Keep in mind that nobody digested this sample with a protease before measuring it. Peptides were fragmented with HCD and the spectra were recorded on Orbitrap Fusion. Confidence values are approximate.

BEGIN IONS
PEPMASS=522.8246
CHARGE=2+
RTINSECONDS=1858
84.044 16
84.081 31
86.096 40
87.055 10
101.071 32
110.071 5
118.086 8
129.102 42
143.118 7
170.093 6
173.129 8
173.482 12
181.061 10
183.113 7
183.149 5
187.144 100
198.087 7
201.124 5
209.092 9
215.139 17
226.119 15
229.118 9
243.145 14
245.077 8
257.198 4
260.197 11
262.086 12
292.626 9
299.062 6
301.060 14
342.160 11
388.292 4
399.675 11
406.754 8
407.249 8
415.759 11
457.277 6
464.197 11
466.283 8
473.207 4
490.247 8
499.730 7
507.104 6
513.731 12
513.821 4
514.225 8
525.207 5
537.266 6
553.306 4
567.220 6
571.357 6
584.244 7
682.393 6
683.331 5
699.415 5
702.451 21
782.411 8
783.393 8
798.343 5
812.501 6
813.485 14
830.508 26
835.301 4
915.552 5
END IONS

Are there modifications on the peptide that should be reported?
No modifications to list.

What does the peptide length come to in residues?
9 residues long.

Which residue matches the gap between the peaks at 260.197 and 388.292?
That is a gap of 128.095, so it matches lysine (K) (residue mass 128.095).

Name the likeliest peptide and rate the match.
TLQSINKKL
Confidence: 0.99

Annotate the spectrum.
187.144 a2 | 86.096 L/I immonium | 101.071 Q immonium | 84.081 K-17 immonium | 830.508 y7 | 702.451 y6 | 215.139 b2 | 84.044 Q-17 immonium | 813.485 y7-17 | 260.197 y2 | 415.759 y7(2+) | 87.055 N immonium | 406.754 y7-18(2+) | 407.249 y7-17(2+) | 457.277 b8(2+) | 812.501 y7-18 | 513.821 prec-18(2+) | 388.292 y3